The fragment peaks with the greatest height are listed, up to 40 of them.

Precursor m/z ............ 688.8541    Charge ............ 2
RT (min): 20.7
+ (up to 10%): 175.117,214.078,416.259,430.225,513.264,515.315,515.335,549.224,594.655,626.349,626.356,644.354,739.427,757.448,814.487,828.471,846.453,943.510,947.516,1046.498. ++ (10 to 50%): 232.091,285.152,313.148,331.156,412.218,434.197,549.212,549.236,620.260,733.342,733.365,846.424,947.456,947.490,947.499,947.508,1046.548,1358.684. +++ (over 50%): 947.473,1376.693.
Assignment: SGSVVTLLADSGDR [0.99]
Calculated mass: 1375.6943 Da
Error: -0.5 ppm
Residues whose order the peaks leave open: S1-S3, S11-D13
Peaks accounted for: 175.117 is y1; 434.197 is y4; 549.224 is y5; 620.260 is y6; 733.342 is y7; 846.424 is y8; 947.473 is y9; 1046.548 is y10; 232.091 is b3; 331.156 is b4; 430.225 is b5; 644.354 is b7; 757.448 is b8; 828.471 is b9; 943.510 is b10; 214.078 is b3-H2O; 313.148 is b4-H2O; 412.218 is b5-H2O; 513.264 is b6-H2O; 626.349 is b7-H2O; 739.427 is b8-H2O; 1376.693 is p

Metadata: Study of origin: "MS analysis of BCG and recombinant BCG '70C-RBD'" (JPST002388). Experimental condition: organism: Mycobacterium bovis BCG; medium: Sauton medium; extract: SDS-PAGE gel band, in-gel trypsin digest. Digestion protease: trypsin. Measurements were performed with TripleTOF 5600 as the instrument.